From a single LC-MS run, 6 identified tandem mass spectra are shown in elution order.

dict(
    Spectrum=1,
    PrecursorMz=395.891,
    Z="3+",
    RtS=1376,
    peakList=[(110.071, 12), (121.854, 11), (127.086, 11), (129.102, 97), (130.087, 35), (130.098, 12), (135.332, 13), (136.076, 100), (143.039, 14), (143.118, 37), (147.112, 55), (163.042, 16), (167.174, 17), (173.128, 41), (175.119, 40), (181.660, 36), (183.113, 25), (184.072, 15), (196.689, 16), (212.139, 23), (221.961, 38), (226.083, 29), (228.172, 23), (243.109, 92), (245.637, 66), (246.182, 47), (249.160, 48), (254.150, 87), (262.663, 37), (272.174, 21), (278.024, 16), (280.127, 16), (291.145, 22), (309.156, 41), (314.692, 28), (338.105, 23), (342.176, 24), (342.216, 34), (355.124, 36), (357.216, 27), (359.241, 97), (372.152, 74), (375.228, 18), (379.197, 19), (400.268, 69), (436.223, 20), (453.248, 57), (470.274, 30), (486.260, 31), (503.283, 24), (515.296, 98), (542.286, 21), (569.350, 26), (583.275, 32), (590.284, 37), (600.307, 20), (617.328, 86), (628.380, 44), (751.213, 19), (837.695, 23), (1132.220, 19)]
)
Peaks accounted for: 147.11 (y1), 246.18 (y2), 375.23 (y3), 503.28 (y4), 617.33 (y5), 228.17 (b2), 342.22 (b3), 470.27 (b4), 569.35 (b5), 129.10 (y1-H2O), 130.09 (y1-NH3), 357.22 (y3-H2O), 486.26 (y4-NH3), 600.31 (y5-NH3), 453.25 (b4-NH3), 342.18 (int VNQ), 372.15 (int NQE)
Match: KVNQVNQEVK (very high)
Backbone bonds with an ion: 8 of 9; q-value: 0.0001; Precursor neutral mass: 1184.651 Da; Residues whose order the peaks leave open: K1-V2

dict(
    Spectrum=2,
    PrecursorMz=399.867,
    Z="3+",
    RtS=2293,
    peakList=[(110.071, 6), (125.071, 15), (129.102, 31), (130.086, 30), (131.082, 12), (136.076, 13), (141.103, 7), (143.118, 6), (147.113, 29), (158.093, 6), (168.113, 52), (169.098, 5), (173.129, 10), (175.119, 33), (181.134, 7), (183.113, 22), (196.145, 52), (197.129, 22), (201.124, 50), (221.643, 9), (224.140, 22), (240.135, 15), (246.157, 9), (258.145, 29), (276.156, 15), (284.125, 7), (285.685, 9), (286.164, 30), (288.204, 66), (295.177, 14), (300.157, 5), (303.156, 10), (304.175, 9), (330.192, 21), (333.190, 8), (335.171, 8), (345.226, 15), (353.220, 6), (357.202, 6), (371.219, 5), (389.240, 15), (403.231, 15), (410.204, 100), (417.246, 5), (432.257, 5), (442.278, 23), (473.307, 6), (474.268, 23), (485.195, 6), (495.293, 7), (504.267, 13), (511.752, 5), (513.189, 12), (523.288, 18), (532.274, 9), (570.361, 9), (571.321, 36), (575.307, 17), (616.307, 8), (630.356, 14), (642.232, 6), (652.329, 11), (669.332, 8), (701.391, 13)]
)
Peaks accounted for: 175.12 (y1), 288.20 (y2), 417.25 (y3), 532.27 (y4), 669.33 (y5), 335.17 (y5++), 158.09 (y1-NH3), 511.75 (y8-NH3++), 131.08 (a2), 110.07 (H immonium)
Match: SAQELHDELR (high)
Backbone bonds with an ion: 5 of 9; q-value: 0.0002; Precursor neutral mass: 1196.579 Da; Residues whose order the peaks leave open: S1-L5

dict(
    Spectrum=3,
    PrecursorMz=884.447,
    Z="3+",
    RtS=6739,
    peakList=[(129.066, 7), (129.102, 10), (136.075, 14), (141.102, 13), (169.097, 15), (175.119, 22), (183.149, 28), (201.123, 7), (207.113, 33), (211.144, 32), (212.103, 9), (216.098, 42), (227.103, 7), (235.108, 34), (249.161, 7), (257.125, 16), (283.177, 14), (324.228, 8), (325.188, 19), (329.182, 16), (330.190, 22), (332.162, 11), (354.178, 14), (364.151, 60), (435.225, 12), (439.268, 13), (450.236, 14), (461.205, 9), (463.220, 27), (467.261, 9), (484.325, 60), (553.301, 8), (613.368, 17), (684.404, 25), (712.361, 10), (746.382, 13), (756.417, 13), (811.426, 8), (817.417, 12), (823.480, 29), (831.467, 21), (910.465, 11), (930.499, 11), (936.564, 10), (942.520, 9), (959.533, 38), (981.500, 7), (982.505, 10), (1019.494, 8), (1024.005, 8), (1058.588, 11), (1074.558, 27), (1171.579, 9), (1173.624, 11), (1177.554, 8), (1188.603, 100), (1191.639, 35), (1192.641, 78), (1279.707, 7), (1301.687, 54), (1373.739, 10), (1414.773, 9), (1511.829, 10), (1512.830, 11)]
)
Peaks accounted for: 175.12 (y1), 746.38 (y7), 817.42 (y8), 930.50 (y9), 1058.59 (y10), 1173.62 (y11), 1373.74 (y13), 1024.01 (y19++), 216.10 (b2), 329.18 (b3), 136.08 (Y immonium)
Match: TNIYLDEEQTASLDKLAAQEGVSR (high)
Backbone bonds with an ion: 10 of 23; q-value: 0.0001; Precursor neutral mass: 2650.319 Da; Residues whose order the peaks leave open: T1-N2, Y4-L5, D6-A11, S12-L13, A18-S23
Another precursor seems to contribute: AANPLINDQFAEPLVR [z=2] - 257.13 (b3), 354.18 (b4), 467.26 (b5), 484.33 (y4), 613.37 (y5), 684.40 (y6), 959.53 (y8), 1074.56 (y9), 1188.60 (y10), 1301.69 (y11), 1414.77 (y12), 1511.83 (y13)

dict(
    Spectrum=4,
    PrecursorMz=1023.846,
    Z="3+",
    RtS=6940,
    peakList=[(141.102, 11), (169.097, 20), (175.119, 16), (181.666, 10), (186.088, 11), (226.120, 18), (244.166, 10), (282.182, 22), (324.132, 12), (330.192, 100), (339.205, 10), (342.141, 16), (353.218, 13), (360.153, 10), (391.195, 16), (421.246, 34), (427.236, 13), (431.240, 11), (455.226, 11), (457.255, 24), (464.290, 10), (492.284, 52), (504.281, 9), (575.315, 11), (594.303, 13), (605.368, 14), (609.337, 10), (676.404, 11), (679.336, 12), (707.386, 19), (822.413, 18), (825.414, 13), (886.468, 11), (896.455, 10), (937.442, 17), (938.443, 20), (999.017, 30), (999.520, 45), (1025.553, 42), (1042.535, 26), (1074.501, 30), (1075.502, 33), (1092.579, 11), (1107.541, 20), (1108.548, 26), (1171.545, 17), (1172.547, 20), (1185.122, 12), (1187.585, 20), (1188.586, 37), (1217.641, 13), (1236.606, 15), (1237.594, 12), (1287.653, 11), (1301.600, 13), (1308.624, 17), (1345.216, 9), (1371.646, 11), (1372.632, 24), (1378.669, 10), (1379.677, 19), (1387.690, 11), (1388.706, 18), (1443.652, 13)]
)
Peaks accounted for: 175.12 (y1), 431.24 (y4), 594.30 (y5), 707.39 (y6), 822.41 (y7), 937.44 (y8), 1187.59 (y10), 1387.69 (y12), 360.15 (b5), 1074.50 (b12), 342.14 (b5-H2O), 455.23 (b6-H2O), 938.44 (y8 isotope), 1075.50 (b12 isotope)
Match: SAGGSIETGQVSPQLGNVTVLHDDLYAGQR (high)
Backbone bonds with an ion: 10 of 29; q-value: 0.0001; Precursor neutral mass: 3068.516 Da; Residues whose order the peaks leave open: S1-S5, I6-S12, P13-V18, T19-V20, L21-H22, A27-Q29

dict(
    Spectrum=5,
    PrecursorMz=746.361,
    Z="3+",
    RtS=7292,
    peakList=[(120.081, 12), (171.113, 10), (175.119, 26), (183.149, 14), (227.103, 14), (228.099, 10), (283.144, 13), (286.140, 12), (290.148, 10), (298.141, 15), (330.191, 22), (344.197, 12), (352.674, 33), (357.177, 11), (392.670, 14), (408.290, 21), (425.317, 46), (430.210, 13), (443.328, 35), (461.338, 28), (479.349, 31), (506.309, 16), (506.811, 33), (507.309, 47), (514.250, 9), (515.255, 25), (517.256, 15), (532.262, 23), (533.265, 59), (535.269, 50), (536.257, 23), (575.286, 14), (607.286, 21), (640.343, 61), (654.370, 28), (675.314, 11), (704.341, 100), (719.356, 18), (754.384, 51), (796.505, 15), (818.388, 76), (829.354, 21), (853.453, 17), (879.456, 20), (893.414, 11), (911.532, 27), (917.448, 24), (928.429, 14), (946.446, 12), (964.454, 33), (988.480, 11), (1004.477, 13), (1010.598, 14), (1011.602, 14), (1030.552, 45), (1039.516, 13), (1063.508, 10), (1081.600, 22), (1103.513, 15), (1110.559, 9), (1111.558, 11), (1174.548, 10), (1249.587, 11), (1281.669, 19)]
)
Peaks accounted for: 175.12 (y1), 290.15 (y2), 536.26 (y4), 607.29 (y5), 704.34 (y6), 352.67 (y6++), 818.39 (y7), 917.45 (y8), 988.48 (y9), 1103.51 (y10), 1174.55 (y11), 675.31 (b7), 893.41 (b9), 964.45 (b10), 1063.51 (b11), 1249.59 (b13), 640.34 (y6-CH4SO), 754.38 (y7-CH4SO), 853.45 (y8-CH4SO), 1039.52 (y10-CH4SO), 1110.56 (y11-CH4SO), 228.10 (b3-H2O), 946.45 (b10-H2O), 286.14 (int VAD), 357.18 (int AVAD), 430.21 (int PFGQ), 120.08 (F immonium), 1111.56 (y11-CH4SO isotope)
Match: ASSPFGQFAAVADAVNPAVM[Oxidation]DR (very high)
Backbone bonds with an ion: 13 of 21; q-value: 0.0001; Precursor neutral mass: 2236.061 Da; Residues whose order the peaks leave open: A1-Q7, F8-A9, V19-M20

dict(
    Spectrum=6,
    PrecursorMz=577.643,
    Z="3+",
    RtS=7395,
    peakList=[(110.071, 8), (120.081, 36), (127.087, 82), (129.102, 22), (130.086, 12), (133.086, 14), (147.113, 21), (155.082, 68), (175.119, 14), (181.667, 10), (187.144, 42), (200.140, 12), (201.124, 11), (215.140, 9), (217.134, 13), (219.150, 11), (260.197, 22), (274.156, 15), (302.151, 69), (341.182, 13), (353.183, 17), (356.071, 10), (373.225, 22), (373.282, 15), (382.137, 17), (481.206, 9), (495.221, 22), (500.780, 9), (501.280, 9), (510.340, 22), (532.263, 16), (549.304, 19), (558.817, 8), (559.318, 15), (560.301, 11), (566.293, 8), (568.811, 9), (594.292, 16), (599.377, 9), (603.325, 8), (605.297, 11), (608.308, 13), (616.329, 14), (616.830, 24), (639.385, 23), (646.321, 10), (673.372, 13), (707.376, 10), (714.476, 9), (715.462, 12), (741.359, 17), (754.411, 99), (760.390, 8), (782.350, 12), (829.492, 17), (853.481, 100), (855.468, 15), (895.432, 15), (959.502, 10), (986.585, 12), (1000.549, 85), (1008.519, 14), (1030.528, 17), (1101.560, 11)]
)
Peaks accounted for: 147.11 (y1), 714.48 (y6), 829.49 (y7), 558.82 (y10++), 616.33 (y11++), 129.10 (y1-H2O), 130.09 (y1-NH3), 200.14 (y3-NH3++)
Match: EGSLIDMGVDQGLIRK (high)
Backbone bonds with an ion: 5 of 15; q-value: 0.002; Precursor neutral mass: 1729.907 Da; Residues whose order the peaks leave open: E1-I5, M7-V9, Q11-R15
Another precursor seems to contribute: GPFVDEHLLK [z=2] - 155.08 (b2), 260.20 (y2), 302.15 (b3), 373.28 (y3), 510.34 (y4), 639.39 (y5), 754.41 (y6), 782.35 (b7), 853.48 (y7), 895.43 (b8), 1000.55 (y8), 1008.52 (b9)

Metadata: The origin of the sample is Mycobacterium tuberculosis H37Rv. Proteins were proteolysed with trypsin. Acquired on Orbitrap Eclipse.